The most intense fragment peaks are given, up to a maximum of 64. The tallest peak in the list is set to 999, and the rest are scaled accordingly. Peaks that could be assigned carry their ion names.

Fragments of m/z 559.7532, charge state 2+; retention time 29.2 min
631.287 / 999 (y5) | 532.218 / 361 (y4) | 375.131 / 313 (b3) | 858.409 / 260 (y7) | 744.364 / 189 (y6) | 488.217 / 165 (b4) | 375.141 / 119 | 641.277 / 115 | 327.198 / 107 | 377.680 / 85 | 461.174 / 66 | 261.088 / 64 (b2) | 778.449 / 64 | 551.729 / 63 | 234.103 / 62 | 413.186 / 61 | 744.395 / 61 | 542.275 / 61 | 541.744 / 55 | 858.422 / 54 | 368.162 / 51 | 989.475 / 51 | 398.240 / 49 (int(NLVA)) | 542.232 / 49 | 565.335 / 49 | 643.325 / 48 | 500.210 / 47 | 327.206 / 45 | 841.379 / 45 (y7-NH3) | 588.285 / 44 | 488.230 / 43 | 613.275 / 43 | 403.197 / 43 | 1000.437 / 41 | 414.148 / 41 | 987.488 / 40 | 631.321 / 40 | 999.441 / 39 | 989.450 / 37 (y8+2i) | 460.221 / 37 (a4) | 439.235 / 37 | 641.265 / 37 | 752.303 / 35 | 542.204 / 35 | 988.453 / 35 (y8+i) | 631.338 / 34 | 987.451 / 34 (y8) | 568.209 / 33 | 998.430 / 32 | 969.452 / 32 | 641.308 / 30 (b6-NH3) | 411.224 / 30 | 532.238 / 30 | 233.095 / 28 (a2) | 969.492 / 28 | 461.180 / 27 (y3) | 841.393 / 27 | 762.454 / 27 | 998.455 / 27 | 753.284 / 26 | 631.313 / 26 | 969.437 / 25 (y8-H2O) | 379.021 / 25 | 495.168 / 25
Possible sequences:
1) MENLVAY[Phospho]AK (0.99)
Modifications: phosphorylation on Y7
Share of listed intensity explained: 55%
Bond coverage: 6 of 8
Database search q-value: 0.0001
Protein match: CREB-binding protein (CREBBP, Q92793)
Residues: 626-634
Neutral mass: 1117.492 Da
Stretches of unproven order: Y7-K9

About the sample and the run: Species sampled: Homo sapiens. Sample details: strain: HEK293T; material: cell lysate; extract: TiO2 phosphopeptide enrichment. The protein sample was treated with trypsin for digestion.